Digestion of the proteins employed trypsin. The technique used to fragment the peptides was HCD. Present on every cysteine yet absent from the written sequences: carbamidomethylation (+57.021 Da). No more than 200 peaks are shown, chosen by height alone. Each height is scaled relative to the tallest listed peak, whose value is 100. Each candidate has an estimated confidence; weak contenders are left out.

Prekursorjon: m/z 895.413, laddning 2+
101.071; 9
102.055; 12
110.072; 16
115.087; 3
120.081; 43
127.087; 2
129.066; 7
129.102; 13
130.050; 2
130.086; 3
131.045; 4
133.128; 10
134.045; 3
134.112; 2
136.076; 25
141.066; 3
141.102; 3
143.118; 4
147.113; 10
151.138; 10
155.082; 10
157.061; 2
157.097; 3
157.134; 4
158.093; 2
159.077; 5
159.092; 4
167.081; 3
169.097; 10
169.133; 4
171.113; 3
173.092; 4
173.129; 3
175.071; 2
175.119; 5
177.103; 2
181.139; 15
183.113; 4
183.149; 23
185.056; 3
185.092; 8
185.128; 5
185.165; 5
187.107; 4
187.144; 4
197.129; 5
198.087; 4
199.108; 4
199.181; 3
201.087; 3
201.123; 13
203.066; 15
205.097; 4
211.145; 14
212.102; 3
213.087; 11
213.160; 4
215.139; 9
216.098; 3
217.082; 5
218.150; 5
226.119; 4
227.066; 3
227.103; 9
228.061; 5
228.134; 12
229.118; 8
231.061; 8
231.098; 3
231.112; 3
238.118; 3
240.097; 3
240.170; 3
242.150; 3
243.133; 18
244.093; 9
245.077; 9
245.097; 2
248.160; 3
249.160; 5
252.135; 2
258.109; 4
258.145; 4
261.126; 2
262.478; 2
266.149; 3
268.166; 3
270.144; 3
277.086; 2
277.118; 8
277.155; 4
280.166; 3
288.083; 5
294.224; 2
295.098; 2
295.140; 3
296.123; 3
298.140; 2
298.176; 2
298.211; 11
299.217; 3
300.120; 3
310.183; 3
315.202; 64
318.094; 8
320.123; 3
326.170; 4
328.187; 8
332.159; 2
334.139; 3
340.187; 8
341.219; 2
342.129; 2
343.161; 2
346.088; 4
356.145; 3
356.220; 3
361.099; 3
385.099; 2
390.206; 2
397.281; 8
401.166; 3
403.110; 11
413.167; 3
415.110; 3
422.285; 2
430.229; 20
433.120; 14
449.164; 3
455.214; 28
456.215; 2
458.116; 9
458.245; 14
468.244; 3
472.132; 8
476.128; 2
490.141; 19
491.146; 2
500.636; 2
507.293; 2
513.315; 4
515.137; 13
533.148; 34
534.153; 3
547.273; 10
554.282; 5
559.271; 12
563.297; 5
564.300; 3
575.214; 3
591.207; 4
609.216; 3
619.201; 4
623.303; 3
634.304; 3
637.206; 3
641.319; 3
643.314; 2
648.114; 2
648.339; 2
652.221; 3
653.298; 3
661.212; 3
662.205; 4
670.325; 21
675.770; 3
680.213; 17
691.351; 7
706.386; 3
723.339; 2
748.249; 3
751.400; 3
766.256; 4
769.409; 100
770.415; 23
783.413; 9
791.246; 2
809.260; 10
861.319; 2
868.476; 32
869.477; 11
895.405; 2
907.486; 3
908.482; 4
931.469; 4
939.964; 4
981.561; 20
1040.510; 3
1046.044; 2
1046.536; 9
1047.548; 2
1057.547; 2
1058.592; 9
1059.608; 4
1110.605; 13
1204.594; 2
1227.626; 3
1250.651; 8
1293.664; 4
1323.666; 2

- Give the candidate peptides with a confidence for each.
  (+43.01)-SDDDGFEIVPIEDPAK
Estimated probability: 0.99
Next best: -

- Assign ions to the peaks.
  102.055 = immonium E, 120.081 = immonium F, 129.102 = y(1)-18, 130.086 = y(1)-17, 131.045 = b(1), 147.113 = y(1), 201.123 = y(2)-17, 218.150 = y(2), 228.061 = b(2)-18, 288.083 = int(DDG), 298.176 = y(3)-17, 315.202 = y(3), 320.123 = int(DGF), 334.139 = int(GFE), 340.187 = int(PIE), 342.129 = int(EDP), 346.088 = int(DDD), 361.099 = b(3), 403.110 = int(DDDG), 413.167 = int(EDPA), 430.229 = y(4), 449.164 = int(DGFE), 455.214 = int(PIED), 456.215 = int(PIED) isotope, 458.116 = b(4)-18, 476.128 = b(4), 515.137 = b(5)-18, 533.148 = b(5), 534.153 = b(5) isotope, 559.271 = y(5), 623.303 = int(PIEDPA), 652.221 = a(6), 662.205 = b(6)-18, 680.213 = b(6), 751.400 = y(7)-18, 769.409 = y(7), 770.415 = y(7) isotope, 791.246 = b(7)-18, 809.260 = b(7), 868.476 = y(8), 869.477 = y(8) isotope, 895.405 = prec^2+, 981.561 = y(9), 1110.605 = y(10)

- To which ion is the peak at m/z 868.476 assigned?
  The signal at m/z 868.476 corresponds to y(8), namely the last 8 residues (VPIEDPAK), charge 1+.

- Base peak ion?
  m/z 769.409 is y(7): the last 7 residues (PIEDPAK), charge 1+.

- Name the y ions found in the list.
  y1, y2, y3, y4, y5, y7, y8, y9 and y10.

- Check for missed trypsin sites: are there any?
  No.